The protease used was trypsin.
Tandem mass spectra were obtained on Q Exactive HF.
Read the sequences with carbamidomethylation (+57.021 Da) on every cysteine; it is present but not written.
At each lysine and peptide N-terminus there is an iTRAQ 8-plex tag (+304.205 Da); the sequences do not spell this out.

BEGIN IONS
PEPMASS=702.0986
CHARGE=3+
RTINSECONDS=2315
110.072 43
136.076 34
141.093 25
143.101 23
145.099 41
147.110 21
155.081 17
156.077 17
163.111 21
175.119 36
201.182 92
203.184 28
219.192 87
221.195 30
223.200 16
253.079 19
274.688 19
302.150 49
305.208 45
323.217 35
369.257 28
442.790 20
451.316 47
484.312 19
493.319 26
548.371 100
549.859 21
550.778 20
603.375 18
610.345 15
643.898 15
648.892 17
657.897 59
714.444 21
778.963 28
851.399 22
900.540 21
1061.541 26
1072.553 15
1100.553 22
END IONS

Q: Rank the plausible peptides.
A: KFTISEIEPK
Match confidence: firm

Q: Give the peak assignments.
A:
451.316  y1
548.371  y2
274.688  y2 2+
369.257  b1 2+
442.790  b2 2+
493.319  b3 2+
549.859  b4 2+
657.897  b6 2+
714.444  b7 2+
778.963  b8 2+
484.312  b3-H2O 2+
648.892  b6-H2O 2+

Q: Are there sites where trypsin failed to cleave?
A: Yes, 1; the enzyme did not cut after K1.

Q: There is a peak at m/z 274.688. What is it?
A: m/z 274.688 is labelled y2 2+, which refers to the last 2 residues (PK), charge 2+.

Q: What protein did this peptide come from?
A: N-terminal amino-acid N(alpha)-acetyltransferase NatA (C7M84_017620, A0A3R7MKZ0), residues 127 to 136 (other genes whose proteins hold it: 1).

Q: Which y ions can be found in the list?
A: y1 and y2.